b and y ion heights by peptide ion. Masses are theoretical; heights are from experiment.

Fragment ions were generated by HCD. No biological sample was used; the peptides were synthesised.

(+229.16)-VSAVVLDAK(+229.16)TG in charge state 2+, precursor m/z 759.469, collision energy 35
329.239 [685] [b1]
416.271 [244] [b2]
487.308 [593] [b3]
534.345 [221] [y3]
586.376 [813] [b4]
605.382 [999] [y4]
671.429 [523] [b9^2+]
685.445 [500] [b5]
720.409 [360] [y5]
721.953 [232] [b10^2+]
798.529 [244] [b6]
833.493 [453] [y6]
913.556 [685] [b7]
932.561 [360] [y7]
984.593 [128] [b8]
1031.630 [221] [y8]
1102.667 [174] [y9]
1189.699 [534] [y10]

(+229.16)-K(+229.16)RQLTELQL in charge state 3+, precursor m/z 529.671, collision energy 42
132.102 [170] [y1]
260.160 [10] [y2]
372.268 [40] [b2^2+]
436.298 [30] [b3^2+]
492.840 [40] [b4^2+]
543.363 [130] [b5^2+]
607.885 [999] [b6^2+]
664.427 [130] [b7^2+]
728.456 [30] [b8^2+]
1214.762 [10] [b6]

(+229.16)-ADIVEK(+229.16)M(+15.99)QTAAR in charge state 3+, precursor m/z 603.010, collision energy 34
175.119 [999] [y1]
301.207 [250] [b1]
317.193 [250] [y3]
416.234 [999] [b2]
525.800 [250] [y7^2+]
529.318 [375] [b3]
546.299 [125] [y5]
557.847 [624] [b6^2+]
628.387 [125] [b4]
631.365 [125] [b7^2+]
696.398 [375] [y10^2+]
757.429 [500] [b5]
781.437 [125] [b10^2+]
816.955 [250] [b11^2+]

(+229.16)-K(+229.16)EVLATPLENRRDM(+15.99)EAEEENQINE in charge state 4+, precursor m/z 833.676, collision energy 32
262.103 [461] [y2]
294.218 [154] [b1^2+]
358.739 [461] [b2^2+]
375.187 [77] [y3]
408.273 [461] [b3^2+]
464.815 [307] [b4^2+]
500.334 [154] [b5^2+]
550.858 [230] [b6^2+]
655.926 [77] [b8^2+]
661.058 [999] [b13^3+]
720.447 [384] [b9^2+]
753.084 [154] [b15^3+]
862.791 [154] [b18^3+]
905.806 [77] [b19^3+]
943.820 [230] [b20^3+]
946.906 [230] [y15^2+]
986.506 [538] [b21^3+]
1024.201 [230] [b22^3+]
1259.080 [77] [y21^2+]

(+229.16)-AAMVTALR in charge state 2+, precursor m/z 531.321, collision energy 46
175.119 [999] [y1]
288.203 [80] [y2]
301.207 [280] [b1]
359.240 [70] [y3]
372.244 [579] [b2]
460.288 [60] [y4]
503.285 [959] [b3]
559.356 [60] [y5]
602.353 [470] [b4]
690.397 [40] [y6]
703.401 [340] [b5]
761.434 [100] [y7]
774.438 [80] [b6]